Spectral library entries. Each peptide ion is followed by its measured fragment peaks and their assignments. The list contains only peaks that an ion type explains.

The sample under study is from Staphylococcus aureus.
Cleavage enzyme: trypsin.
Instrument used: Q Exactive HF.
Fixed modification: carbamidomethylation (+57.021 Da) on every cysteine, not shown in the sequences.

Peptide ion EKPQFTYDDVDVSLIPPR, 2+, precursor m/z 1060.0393
	175.12  22 y1
	198.12  13 int. PQ-CO
	226.12  69 int. PQ
	240.13  14 b2-H2O
	258.15  6 b2
	272.17  5 y2
	276.13  9 int. QF
	351.21  7 y3-H2O
	352.20  16 y3-NH3
	369.22  100 y3
	373.19  23 int. PQF
	474.24  15 int. PQFT
	482.31  9 y4
	682.42  17 y6
	752.33  6 int. PQFTYD
	781.49  48 y7
	896.52  17 y8
	922.96  5 y16-NH3^2
	995.59  25 y9
	1110.62  27 y10
	1225.64  29 y11
	1388.71  36 y12
	1489.75  45 y13
	1636.82  44 y14
	1747.86  7 y15-NH3
	1764.88  6 y15
	1861.93  12 y16
Est. probability: 99%

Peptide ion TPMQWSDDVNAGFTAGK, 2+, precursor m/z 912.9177
	129.10  100 y1-H2O
	130.09  49 y1-NH3
	147.11  68 y1
	171.11  73 a2
	186.12  27 y2-H2O
	187.11  26 y2-NH3
	199.11  55 b2
	204.13  54 y2
	275.17  56 y3
	276.13  86 int. AGF
	312.14  43 b3-H2O
	330.15  35 b3
	357.16  60 int. PMQ
	376.22  59 y4
	458.21  40 b4
	580.31  62 y6
	651.35  52 y7
	765.39  41 y8
	864.46  29 y9
	1181.55  66 y12
	1367.63  53 y13
Est. probability: 99%